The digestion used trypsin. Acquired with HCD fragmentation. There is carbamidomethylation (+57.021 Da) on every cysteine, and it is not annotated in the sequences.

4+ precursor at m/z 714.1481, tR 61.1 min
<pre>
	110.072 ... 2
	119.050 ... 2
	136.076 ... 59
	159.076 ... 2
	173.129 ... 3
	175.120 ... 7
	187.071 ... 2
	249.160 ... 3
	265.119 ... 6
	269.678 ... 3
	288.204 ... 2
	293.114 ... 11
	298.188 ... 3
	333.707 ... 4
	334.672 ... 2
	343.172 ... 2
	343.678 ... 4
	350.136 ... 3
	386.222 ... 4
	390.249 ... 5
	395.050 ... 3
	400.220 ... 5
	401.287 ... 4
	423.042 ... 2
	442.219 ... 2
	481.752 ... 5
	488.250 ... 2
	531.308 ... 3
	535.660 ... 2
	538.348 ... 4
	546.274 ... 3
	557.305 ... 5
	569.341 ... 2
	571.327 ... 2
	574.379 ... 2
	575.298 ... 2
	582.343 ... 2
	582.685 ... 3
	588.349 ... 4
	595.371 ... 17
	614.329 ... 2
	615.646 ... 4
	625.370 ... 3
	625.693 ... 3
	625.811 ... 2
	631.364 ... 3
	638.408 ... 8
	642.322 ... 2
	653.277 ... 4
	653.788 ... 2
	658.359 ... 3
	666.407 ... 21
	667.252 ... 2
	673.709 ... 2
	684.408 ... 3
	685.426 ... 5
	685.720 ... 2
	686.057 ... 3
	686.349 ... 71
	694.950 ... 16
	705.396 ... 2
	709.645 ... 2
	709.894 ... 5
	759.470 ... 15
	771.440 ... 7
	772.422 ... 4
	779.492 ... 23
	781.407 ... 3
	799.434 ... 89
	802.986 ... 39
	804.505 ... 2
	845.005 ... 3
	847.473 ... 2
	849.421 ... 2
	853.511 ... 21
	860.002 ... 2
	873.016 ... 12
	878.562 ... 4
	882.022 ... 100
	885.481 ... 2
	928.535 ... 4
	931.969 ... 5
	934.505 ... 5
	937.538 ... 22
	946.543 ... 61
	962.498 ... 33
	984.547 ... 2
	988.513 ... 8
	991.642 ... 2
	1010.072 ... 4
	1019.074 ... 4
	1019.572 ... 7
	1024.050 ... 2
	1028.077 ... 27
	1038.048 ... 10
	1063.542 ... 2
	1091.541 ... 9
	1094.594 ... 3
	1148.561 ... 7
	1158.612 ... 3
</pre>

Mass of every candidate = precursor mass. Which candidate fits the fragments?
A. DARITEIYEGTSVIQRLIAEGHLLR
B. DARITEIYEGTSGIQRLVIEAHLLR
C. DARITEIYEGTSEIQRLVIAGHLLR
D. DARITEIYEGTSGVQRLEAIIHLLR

Choose C, DARITEIYEGTSEIQRLVIAGHLLR. Count the b and y ions that match: 31 for A, 29 for B, 44 for C and 29 for D.

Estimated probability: 99%
Assigned peaks: 110.072: imm H | 136.076: imm Y | 159.076: a2 | 175.120: y1 | 187.071: b2 | 265.119: int. YE-CO | 269.678: y4++ | 288.204: y2 | 293.114: int. YE | 298.188: y5++ | 333.707: y6++ | 334.672: b6-H2O++ | 343.172: b3 | 343.678: b6++ | 350.136: int. YEG | 390.249: y7++ | 400.220: b7++ | 401.287: y3 | 481.752: b8++ | 535.660: y14+++ | 538.348: y4 | 546.274: b9++ | 557.305: b5 | 569.341: y15+++ | 574.379: y10++ | 588.349: y16+++ | 595.371: y5 | 631.364: y17+++ | 638.408: y11++ | 658.359: a6 | 666.407: y6 | 685.720: y18+++ | 686.057: y18+++ isotope | 686.349: b6 | 694.950: y12++ | 709.645: precursor-H2O++++ | 709.894: precursor-NH3++++ | 759.470: y13++ | 771.440: a7 | 779.492: y7 | 799.434: b7 | 802.986: y14++ | 845.005: y15-NH3++ | 853.511: y15++ | 873.016: y16-H2O++ | 878.562: y8 | 882.022: y16++ | 931.969: b16++ | 934.505: a8 | 937.538: y17-H2O++ | 946.543: y17++ | 962.498: b8 | 988.513: b17++ | 991.642: y9 | 1019.074: y18-H2O++ | 1019.572: y18-H2O++ isotope | 1028.077: y18++ | 1038.048: b18++ | 1063.542: a9 | 1091.541: b9 | 1094.594: b19++ | 1148.561: b10 | 1158.612: b21++